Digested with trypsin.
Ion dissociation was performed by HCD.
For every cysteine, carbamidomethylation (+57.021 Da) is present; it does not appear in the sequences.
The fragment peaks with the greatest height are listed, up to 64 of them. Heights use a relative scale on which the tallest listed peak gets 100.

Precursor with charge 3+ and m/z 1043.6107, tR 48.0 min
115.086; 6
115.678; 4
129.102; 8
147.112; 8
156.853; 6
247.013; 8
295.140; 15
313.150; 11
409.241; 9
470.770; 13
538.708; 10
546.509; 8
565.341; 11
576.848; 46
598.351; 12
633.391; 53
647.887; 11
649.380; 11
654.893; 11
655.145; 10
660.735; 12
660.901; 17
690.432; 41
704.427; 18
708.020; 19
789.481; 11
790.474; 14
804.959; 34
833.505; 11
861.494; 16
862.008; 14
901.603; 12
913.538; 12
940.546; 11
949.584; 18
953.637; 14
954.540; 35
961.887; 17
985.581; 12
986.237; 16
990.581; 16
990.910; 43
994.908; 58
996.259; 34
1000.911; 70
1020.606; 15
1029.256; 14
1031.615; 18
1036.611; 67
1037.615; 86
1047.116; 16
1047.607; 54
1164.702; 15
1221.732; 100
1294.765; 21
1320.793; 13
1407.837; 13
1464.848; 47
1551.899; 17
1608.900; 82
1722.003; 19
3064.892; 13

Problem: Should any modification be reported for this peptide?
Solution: No, nothing to report.

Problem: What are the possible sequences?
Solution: AAPSQPRVFKLVLLGSGSVGKSSLALRYVK
P(correct): 99%

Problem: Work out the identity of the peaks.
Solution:
- a2, 115.086
- y1-H2O, 129.102
- y1, 147.112
- internal-PSQ-H2O, 295.140
- internal-PSQ, 313.150
- y3, 409.241
- y4, 565.341
- b11(2+), 598.351
- b12(2+), 647.887
- y12(2+), 660.901
- b13(2+), 704.427
- b15(2+), 789.481
- y16(2+), 804.959
- b17(2+), 861.494
- y8, 949.584
- b19(2+), 954.540
- y28(3+), 996.259
- y9, 1036.611
- precursor-H2O(3+), 1037.615
- b21(2+), 1047.116
- y10, 1164.702
- y11, 1221.732
- b12, 1294.765
- y12, 1320.793
- b13, 1407.837
- y14, 1464.848
- y15, 1551.899
- y16, 1608.900
- b17, 1722.003